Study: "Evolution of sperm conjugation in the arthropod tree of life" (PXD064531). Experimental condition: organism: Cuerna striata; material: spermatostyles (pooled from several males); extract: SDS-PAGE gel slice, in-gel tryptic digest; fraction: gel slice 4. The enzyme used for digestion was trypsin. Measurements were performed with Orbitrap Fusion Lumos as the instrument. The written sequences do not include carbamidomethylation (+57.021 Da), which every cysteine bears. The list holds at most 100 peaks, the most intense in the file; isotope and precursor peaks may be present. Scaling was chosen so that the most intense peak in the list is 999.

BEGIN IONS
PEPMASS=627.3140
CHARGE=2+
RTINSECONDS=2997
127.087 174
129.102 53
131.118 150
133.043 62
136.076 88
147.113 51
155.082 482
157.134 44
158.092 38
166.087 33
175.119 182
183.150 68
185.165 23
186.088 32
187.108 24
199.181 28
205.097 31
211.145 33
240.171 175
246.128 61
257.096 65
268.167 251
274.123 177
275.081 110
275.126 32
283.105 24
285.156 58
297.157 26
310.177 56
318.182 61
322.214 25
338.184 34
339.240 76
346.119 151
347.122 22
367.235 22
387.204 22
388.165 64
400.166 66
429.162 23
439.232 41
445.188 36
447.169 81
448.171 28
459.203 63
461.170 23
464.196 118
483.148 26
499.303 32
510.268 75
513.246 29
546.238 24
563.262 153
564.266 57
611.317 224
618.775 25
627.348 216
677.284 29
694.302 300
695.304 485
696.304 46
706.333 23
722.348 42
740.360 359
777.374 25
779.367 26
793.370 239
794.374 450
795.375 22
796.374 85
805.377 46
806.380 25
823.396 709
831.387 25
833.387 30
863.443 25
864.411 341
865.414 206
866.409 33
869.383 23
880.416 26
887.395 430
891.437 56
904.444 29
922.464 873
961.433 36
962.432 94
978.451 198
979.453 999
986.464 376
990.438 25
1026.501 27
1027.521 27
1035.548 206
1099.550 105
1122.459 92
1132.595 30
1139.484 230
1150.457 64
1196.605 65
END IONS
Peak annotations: a2 = 127.087; immonium Y = 136.076; b2 = 155.082; y1-NH3 = 158.092; y1 = 175.119; a3 = 240.171; b3 = 268.167; y5-H2O 2+ = 297.157; y2 = 338.184; a4 = 339.240; b4 = 367.235; y3 = 439.232; y4 = 510.268; y5 = 611.317; y6-H2O = 722.348; y6 = 740.360; y7-CH4SO = 823.396; y7-H2O = 869.383; y7 = 887.395; y8-CH4SO = 922.464; y8 = 986.464; y9-CH4SO = 1035.548; y9 = 1099.550; y10 = 1196.605
Possible identities: {"GPIVM(+15.99)ETATYR": "99%"}
Molecular formula: C54H88N14O18S | Monoisotopic mass: 1252.6122 Da | Matched intensity: 42% | Cleavages seen: 10 of 10 | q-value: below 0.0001 | Observed mass: 1252.613 Da
Probable second peptide in the scan: ICNAVMVCER, charge 2, m/z 626.29; its peaks: b2 = 274.123; b3 = 388.165; b4 = 459.203; y3 = 464.196; y4 = 563.262; y5 = 694.302; y6 = 793.370; y7 = 864.411; y8 = 978.451